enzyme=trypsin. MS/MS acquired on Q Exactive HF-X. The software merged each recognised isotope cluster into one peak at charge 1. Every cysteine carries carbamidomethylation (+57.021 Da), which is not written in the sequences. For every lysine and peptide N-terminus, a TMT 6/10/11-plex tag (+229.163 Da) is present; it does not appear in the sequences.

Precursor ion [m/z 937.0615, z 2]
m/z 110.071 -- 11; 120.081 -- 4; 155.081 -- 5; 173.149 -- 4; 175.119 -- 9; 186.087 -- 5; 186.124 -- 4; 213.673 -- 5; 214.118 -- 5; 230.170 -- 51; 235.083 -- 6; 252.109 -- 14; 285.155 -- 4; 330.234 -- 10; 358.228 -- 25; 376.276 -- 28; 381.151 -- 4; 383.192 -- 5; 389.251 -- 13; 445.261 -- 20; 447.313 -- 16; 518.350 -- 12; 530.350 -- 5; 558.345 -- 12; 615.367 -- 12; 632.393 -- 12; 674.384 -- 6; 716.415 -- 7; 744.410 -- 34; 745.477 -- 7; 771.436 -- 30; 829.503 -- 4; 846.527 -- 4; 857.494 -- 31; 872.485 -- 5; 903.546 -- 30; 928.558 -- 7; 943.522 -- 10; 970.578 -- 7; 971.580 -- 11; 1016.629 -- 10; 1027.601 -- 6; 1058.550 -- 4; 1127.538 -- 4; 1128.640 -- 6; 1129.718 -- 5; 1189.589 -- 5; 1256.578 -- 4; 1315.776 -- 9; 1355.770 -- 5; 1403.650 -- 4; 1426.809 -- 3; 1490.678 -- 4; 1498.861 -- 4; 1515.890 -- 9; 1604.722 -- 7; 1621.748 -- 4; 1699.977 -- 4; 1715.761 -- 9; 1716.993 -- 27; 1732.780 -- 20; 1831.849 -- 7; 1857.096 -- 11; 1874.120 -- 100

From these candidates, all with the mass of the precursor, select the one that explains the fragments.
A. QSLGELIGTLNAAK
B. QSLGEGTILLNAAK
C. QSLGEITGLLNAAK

A, sequence QSLGELIGTLNAAK. b and y ions matched in the spectrum: 22 for A, 16 for B and 18 for C.

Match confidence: confident, 99%
Fragment matches: 186.087 = int(NA) | 230.170 = cleaved tag | 330.234 = a(1) | 358.228 = b(1) | 376.276 = y(1) | 445.261 = b(2) | 447.313 = y(2) | 518.350 = y(3) | 530.350 = a(3) | 558.345 = b(3) | 615.367 = b(4) | 632.393 = y(4) | 716.415 = a(5) | 744.410 = b(5) | 745.477 = y(5) | 829.503 = y(6)-NH3 | 846.527 = y(6) | 857.494 = b(6) | 903.546 = y(7) | 970.578 = b(7) | 1016.629 = y(8) | 1027.601 = b(8) | 1128.640 = b(9) | 1129.718 = y(9) | 1315.776 = y(11) | 1355.770 = b(11) | 1426.809 = b(12) | 1498.861 = y(13)-NH3 | 1515.890 = y(13)